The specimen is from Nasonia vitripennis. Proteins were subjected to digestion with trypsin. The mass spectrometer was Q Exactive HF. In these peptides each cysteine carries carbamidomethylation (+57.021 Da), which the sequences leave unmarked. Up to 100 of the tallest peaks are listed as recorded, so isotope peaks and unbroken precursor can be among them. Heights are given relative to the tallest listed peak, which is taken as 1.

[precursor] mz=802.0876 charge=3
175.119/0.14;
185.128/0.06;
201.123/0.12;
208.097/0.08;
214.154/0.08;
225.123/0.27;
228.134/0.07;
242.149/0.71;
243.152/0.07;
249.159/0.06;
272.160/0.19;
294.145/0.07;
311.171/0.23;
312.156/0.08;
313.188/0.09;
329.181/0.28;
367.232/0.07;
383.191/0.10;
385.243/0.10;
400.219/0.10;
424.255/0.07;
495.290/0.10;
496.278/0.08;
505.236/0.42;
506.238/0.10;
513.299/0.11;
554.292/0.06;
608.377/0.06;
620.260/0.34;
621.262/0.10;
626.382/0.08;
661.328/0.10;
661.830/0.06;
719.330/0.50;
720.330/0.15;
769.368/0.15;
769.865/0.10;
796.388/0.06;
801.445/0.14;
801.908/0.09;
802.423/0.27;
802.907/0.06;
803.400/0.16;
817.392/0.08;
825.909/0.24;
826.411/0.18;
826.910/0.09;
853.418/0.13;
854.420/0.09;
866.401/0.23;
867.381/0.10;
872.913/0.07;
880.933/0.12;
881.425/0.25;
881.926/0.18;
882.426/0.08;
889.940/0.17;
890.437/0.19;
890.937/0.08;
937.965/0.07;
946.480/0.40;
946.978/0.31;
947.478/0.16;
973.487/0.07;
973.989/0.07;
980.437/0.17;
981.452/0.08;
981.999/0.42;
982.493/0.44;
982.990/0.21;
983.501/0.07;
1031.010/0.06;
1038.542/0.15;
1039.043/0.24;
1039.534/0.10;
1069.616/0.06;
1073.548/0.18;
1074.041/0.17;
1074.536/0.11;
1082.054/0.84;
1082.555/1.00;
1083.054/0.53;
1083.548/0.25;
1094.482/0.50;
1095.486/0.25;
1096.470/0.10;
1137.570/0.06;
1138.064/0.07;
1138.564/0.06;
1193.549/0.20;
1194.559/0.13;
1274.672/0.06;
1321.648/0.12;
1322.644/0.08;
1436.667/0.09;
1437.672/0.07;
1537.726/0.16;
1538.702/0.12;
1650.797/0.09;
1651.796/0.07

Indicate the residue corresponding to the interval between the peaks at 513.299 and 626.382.
The difference is 113.083, which corresponds to leucine or isoleucine (L/I), residue mass 113.084.

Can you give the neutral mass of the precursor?
In daltons, 2403.241, from (m/z − 1.00728) × 3.

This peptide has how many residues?
21 residues long.

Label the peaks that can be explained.
y19^2 13C 1082.56, y19^2 1082.05, b2 242.15, y19^2 13C2 1083.05, y9 1094.48, y6 719.33, y17^2 13C 982.49, y4 505.24, y17^2 982.00, y16^2 946.48, y5 620.26, y16^2 13C 946.98, b3 329.18, b2-NH3 225.12, y19^2 13C3 1083.55, y15-NH3^2 881.43, y9 13C 1095.49, y18^2 13C 1039.04, y14^2 825.91, y7 866.40, b3-H2O 311.17, y17^2 13C2 982.99, y10 1193.55, y15^2 13C 890.44, internal-SLA 272.16, y15-NH3^2 13C 881.93, y19-NH3^2 1073.55, y14^2 13C 826.41, y8 980.44, y15^2 889.94, y19-NH3^2 13C 1074.04, y16^2 13C2 947.48, y13 1537.73, y6 13C 720.33, y18^2 1038.54, y13^2 769.37, y1 175.12, y10 13C 1194.56, internal-SL 201.12, y15-H2O^2 880.93, y11 1321.65, b5 513.30, y19-NH3^2 13C2 1074.54, y4 13C 506.24, internal-QSLA 400.22, y5 13C 621.26, internal-SLAL 385.24, y13^2 13C 769.87, b5-H2O 495.29, y11^2 661.33, y12 1436.67, y14^2 13C2 826.91, internal-ALQ 313.19, y14 1650.80, a2 214.15, b3-NH3 312.16, y14-NH3^2 817.39, b5-NH3 496.28, y15^2 13C2 890.94, b6 626.38, y15-NH3^2 13C2 882.43, y11 13C 1322.64, y17-NH3^2 13C 973.99, y16-NH3^2 937.97, y14 13C 1651.80, y12 13C 1437.67, b2 13C 243.15, y20-NH3^2 13C 1138.06, y17-NH3^2 973.49, b4-H2O 424.26, internal-LA 185.13, y20-NH3^2 1137.57, y20-NH3^2 13C2 1138.56, y11^2 13C 661.83, b6-H2O 608.38

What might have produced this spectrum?
LQSLALQLTDKVNNFVDSNER, very high

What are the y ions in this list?
y1, y4, y5, y6, y7, y8, y9, y10, y11, y12, y13, y14, y15, y16, y17, y18 and y19.